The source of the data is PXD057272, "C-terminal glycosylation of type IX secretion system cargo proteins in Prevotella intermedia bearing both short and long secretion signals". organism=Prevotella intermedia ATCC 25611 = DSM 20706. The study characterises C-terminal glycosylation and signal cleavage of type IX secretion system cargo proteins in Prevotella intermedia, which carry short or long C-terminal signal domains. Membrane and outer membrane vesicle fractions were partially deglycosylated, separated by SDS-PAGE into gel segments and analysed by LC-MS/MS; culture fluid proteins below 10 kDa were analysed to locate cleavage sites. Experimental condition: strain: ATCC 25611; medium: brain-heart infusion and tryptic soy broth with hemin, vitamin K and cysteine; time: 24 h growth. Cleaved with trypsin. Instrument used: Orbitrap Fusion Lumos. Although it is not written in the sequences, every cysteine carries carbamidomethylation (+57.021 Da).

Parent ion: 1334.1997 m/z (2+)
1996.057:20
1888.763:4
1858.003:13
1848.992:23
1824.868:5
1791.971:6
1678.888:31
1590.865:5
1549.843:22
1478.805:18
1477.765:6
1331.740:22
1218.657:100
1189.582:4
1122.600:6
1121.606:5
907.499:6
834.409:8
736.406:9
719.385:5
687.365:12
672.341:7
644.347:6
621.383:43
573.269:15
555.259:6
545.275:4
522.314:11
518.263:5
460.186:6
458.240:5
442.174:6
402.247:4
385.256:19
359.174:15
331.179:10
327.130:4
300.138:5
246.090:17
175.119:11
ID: GGMIVDVFGIEAFLPGSQIDVHPIR
Posterior probability: 0.99
Alternative assignments: -
Modifications: none
Chemical formula: C122H191N31O34S
Calculated monoisotopic mass: 2666.3890 Da
Explained intensity: 83%
Backbone bonds with an ion: 18 of 24
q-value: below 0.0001
Interpreted peaks:
| m/z | ion |
|---|---|
| 175.12 | y1 |
| 246.09 | b3 |
| 331.18 | a4 |
| 359.17 | b4 |
| 385.26 | y3 |
| 458.24 | b5 |
| 522.31 | y4 |
| 545.28 | a6 |
| 555.26 | b6-18 |
| 573.27 | b6 |
| 621.38 | y5 |
| 644.35 | a7 |
| 672.34 | b7 |
| 719.39 | y6-17 |
| 736.41 | y6 |
| 1121.61 | y10 |
| 1122.60 | y10 iso1 |
| 1189.58 | b12 |
| 1218.66 | y11 |
| 1331.74 | y12 |
| 1478.81 | y13 |
| 1549.84 | y14 |
| 1678.89 | y15 |
| 1791.97 | y16 |
| 1848.99 | y17 |
| 1996.06 | y18 |